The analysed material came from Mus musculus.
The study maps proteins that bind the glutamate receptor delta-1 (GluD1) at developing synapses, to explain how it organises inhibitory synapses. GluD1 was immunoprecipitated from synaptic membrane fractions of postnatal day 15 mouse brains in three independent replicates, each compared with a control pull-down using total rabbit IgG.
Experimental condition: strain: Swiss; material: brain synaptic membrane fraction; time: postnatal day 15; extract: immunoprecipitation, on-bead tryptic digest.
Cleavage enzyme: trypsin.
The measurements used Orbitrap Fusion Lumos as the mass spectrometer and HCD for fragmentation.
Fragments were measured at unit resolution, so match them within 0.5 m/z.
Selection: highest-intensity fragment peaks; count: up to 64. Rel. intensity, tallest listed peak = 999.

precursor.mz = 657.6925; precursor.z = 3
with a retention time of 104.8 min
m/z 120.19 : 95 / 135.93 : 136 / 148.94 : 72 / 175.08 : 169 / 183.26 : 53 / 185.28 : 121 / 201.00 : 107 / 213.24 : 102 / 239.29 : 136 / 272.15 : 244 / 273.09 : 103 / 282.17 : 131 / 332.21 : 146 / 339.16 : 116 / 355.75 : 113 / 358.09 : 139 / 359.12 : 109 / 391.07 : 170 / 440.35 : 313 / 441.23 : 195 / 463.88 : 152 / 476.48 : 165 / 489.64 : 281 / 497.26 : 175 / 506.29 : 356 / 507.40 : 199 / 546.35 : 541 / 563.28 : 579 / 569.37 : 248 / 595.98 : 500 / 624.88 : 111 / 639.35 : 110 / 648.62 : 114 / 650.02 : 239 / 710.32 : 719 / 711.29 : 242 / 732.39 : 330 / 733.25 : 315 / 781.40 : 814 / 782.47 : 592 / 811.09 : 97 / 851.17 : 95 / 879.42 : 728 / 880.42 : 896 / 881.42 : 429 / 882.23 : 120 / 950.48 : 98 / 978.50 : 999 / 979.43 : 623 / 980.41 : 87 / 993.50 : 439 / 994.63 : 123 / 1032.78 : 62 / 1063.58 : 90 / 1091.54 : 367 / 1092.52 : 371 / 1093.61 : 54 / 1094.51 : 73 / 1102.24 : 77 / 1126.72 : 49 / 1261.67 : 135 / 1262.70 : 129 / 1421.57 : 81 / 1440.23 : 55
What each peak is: immonium F = 120.19, y1 = 175.08, b3-H2O++ = 183.26, y2 = 272.15, y5++ = 282.17, y9+++ = 332.21, y6++ = 355.75, b7++ = 440.35, b8++ = 489.64, y9++ = 497.26, y4 = 506.29, b9++ = 546.35, y5 = 563.28, b5 = 569.37, b10++ = 595.98, y6 = 710.32, y6 13C = 711.29, b6 = 732.39, y7 = 781.40, b7 = 879.42, y8 = 880.42, y8 13C = 881.42, b8 = 978.50, b8 13C = 979.43, y9 = 993.50, y9 13C = 994.63, b9 = 1091.54, y10 = 1092.52, y10 13C = 1093.61, b11 = 1261.67, b11 13C = 1262.70
What it could be:
- [Acetyl]-ARLADYFVLVAFGPHPR [firm]
Modifications: acetylation on the N-terminus | Molecular formula: C94H139N25O22 | Mass error: +1.5 ppm | Bond coverage: 11 of 16 | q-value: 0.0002 | From protein: Myotubularin-related protein 5 (Sbf1, Q6ZPE2) | Species: Mus musculus | Precursor neutral mass: 1970.056 Da